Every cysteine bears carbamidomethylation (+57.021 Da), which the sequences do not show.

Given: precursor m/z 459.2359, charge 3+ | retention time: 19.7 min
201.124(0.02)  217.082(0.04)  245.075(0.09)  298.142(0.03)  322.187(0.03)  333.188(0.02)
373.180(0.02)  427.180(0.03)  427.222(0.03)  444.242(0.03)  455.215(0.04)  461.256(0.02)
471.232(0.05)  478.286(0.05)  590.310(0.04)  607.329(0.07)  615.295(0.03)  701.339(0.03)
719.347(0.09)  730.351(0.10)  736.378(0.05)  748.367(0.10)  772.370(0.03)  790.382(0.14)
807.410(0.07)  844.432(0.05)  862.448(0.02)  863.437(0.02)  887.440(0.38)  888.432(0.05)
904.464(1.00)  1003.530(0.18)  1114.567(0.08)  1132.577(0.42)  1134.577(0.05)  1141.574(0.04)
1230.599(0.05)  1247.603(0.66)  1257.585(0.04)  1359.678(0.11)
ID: KDEVPAEEFRR, near certain
Elemental formula: C59H94N18O20
Calculated mass: 1374.6892 Da
Share of listed intensity explained: 82%
Source protein: Isoleucine--tRNA ligase (ileS, Q9AAA5)
Residues: 129-139
Organism: Caulobacter vibrioides
Neutral mass: 1374.686 Da
Stretches of unproven order: F9-R11
Fragment assignments: int DE-CO 217.082 | int DE 245.075 | int PAE 298.142 | int PAEE 427.180 | b4-NH3 455.215 | y3-NH3 461.256 | y3 478.286 | y4-NH3 590.310 | y4 607.329 | y10-H2O++ 615.295 | y5-NH3 719.347 | int PAEEFR 730.351 | y5 736.378 | y6-NH3 790.382 | y6 807.410 | y7-NH3 887.440 | y7 904.464 | y8 1003.530 | y9-H2O 1114.567 | y9 1132.577 | y10 1247.603

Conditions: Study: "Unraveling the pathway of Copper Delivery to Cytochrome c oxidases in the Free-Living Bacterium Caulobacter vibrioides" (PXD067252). Sample from Caulobacter vibrioides NA1000. The sample: strain: NA1000; material: whole cells. The digesting enzyme was trypsin. The instrument was timsTOF Pro.